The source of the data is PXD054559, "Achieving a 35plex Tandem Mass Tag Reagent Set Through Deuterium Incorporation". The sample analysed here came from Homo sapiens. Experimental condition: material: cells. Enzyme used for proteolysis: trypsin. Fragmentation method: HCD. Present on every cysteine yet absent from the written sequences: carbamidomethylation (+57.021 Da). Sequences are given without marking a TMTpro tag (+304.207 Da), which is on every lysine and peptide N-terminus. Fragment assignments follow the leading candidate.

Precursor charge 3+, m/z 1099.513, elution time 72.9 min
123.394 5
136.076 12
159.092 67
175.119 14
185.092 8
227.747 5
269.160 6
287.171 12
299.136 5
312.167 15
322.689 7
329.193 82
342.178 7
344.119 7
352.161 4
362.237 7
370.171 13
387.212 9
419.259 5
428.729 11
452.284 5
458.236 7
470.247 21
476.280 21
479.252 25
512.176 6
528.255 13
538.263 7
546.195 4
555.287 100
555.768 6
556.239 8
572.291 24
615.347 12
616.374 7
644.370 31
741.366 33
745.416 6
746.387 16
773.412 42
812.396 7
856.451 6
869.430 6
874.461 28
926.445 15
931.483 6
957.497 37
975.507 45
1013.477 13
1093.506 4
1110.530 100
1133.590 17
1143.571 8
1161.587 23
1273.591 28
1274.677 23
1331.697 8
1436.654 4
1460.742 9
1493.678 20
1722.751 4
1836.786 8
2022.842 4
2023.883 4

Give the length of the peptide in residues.
Peptide length = 31 residues.

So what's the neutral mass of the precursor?
By the relation M = (m/z − 1.00728) × 3, M is 3295.517 Da.

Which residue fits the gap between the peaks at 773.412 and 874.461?
The gap is 101.049, which matches threonine (T), residue mass 101.048.

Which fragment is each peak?
136.076 Y immonium, 159.092 W immonium, 175.119 y1, 185.092 int PS, 299.136 int PSGG, 312.167 y3-17, 329.193 y3, 362.237 b1, 370.171 int PSGGA, 419.259 b2, 458.236 y4, 476.280 b3, 538.263 y5-17, 555.287 y5, 555.768 y11(2+), 616.374 a5, 644.370 b5, 741.366 y6, 745.416 a6, 773.412 b6, 812.396 y7, 856.451 b7-18, 869.430 y8, 874.461 b7, 926.445 y9, 957.497 b8-18, 975.507 b8, 1013.477 y10, 1093.506 parent-18(3+), 1110.530 y11, 1133.590 a9, 1143.571 b9-18, 1161.587 b9, 1273.591 y12, 1274.677 b10, 1331.697 b11, 1436.654 y13, 1460.742 b12, 1493.678 y14, 1722.751 y17, 1836.786 y19, 2022.842 y21

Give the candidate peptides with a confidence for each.
GGGPAETTWLGEGGGGDGYYPSGGAWPEPGR
Conf.: very high